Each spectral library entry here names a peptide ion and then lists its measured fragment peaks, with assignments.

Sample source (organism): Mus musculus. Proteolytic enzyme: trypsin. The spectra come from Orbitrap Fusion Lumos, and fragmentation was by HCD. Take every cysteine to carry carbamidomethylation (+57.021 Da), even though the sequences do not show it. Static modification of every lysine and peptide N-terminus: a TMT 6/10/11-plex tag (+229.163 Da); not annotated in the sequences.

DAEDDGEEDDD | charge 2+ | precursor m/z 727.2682
	134.045|211 y1
	175.119|423
	178.225|600
	181.061|146
	185.056|357
	199.071|128
	203.066|223
	226.082|151
	227.066|243
	230.170|762 intact tag
	231.061|431 y2-H2O
	241.082|130
	248.181|171
	249.072|272 y2
	345.197|462 b1
	376.276|164
	388.239|119 a2
	409.230|120
	416.234|437 b2
	430.765|229
	431.266|368
	517.282|245 a3
	545.277|572 b3
	565.311|118
	605.352|203
	642.294|129 b4-H2O
	646.333|220
	660.304|967 b4
	677.853|169
	678.354|940
	678.403|166
	687.412|127
	757.321|143 b5-H2O
	775.331|999 b5
	832.353|971 b6
	933.400|659 a7
	961.395|825 b7
	1062.444|120 a8
	1090.437|140 b8
	1205.464|170 b9
Assignment confidence: 99%

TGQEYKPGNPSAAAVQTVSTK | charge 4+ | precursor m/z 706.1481
	141.102|139
	169.097|333
	178.223|155
	212.103|95 internal NP
	230.170|517 intact tag
	238.119|154 internal PSA-H2O
	240.134|279
	248.181|106
	256.129|102 internal PSA
	269.125|163 internal PGN
	376.276|380 y1
	385.172|329
	413.167|139
	465.331|189
	477.324|273 y2
	564.356|898 y3
	569.839|102
	581.257|109
	583.335|999 b6++
	612.396|95
	663.424|276 y4
	717.394|558 b9++
	717.895|655 b9++ 13C
	764.472|250 y5
	800.932|115
	809.436|139 b11++
	809.938|211 b11++ 13C
	831.459|118
	834.046|194
	844.955|279 b12++
	845.456|432 b12++ 13C
	880.473|331 b13++
	880.974|597 b13++ 13C
	892.530|125 y6
	902.495|110
	915.991|341 b14++
	916.493|788
	918.090|239
	929.655|106
	966.026|163
Assignment confidence: 99%